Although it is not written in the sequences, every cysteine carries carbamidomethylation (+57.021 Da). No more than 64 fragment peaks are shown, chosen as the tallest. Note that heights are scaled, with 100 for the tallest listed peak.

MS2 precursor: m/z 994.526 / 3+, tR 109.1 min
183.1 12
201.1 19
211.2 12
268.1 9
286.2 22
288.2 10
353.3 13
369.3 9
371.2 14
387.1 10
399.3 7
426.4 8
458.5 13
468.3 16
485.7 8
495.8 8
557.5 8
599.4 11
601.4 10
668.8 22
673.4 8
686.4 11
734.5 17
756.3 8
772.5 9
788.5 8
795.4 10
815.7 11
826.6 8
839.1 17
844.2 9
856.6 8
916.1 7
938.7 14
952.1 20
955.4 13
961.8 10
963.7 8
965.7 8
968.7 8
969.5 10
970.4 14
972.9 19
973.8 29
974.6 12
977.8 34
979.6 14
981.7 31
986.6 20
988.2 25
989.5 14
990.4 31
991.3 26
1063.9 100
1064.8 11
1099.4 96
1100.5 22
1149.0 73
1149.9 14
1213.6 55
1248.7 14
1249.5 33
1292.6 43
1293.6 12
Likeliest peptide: EVGLSAEVAPSVEAALAALSDTVFERPPR, fairly high
Mods: none
Elemental formula: C131H213N35O44
Monoisotopic mass: 2980.5506 Da
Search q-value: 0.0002
Species: Methylorubrum extorquens
Residues the ladder does not order: E1-G3, P10-R26, P27-R29
Assignments: 369.3 = y3 | 1063.9 = y20 2+ | 1099.4 = y21 2+ | 1149.0 = y22 2+ | 1213.6 = y23 2+ | 1248.7 = y24 2+ | 1292.6 = y25 2+ | 286.2 = b3 | 399.3 = b4 | 557.5 = b6 | 686.4 = b7 | 856.6 = b9 | 211.2 = b2-H2O | 268.1 = b3-H2O | 468.3 = b5-H2O | 201.1 = a2 | 371.2 = a4

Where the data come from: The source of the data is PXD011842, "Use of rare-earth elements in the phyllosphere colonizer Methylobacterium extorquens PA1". Biological source: Methylorubrum extorquens PA1. Experimental condition: strain: PA1; material: bacterial cells. The proteins were cleaved with trypsin. The peptide ions were fragmented by HCD; the mass spectrometer was Orbitrap Fusion. Fragment m/z values are accurate only to about 0.5.